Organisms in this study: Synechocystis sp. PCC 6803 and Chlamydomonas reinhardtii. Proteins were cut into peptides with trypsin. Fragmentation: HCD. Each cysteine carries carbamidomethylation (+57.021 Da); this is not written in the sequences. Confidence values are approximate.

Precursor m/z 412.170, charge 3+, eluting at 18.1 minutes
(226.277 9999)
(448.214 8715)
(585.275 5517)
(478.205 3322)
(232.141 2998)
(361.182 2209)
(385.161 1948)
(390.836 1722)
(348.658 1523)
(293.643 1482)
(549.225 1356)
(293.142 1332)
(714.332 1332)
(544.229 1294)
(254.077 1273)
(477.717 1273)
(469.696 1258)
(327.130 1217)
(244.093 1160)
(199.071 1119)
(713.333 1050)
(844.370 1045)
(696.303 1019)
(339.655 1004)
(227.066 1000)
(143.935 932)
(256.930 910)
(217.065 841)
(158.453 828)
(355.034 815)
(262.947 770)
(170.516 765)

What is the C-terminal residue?
R, that is, arginine.

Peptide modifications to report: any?
Yes, it carries oxidation on M1.

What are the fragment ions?
232.141 y2 +GR | 361.182 y3 +E | 448.214 y4 +S | 585.275 y5 +H | 293.142 y5²⁺ | 713.333 y6 +Q | 844.370 y7 +M | 544.229 y9²⁺ +DQ | 696.303 y6-NH3 | 348.658 y6-NH3²⁺ | 477.717 y8-H2O²⁺ | 478.205 y8-NH3²⁺ | 199.071 b2-CH4SO | 327.130 b3-CH4SO | 390.836 parent-CH4SO³⁺ | 244.093 int. DQ

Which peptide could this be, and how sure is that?
M[+15.9949]DQMQHSEGR (prob. 98%)

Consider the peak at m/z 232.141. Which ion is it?
The ion at m/z 232.141 is y2, corresponding to the last 2 residues (GR), charge 1+.

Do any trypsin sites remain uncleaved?
None were missed.

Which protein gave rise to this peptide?
isocitrate lyase (CHLRE_06g282800v5, A8J244, Chlamydomonas reinhardtii), residues 119 to 128 (not unique: other genes encoding it, 1).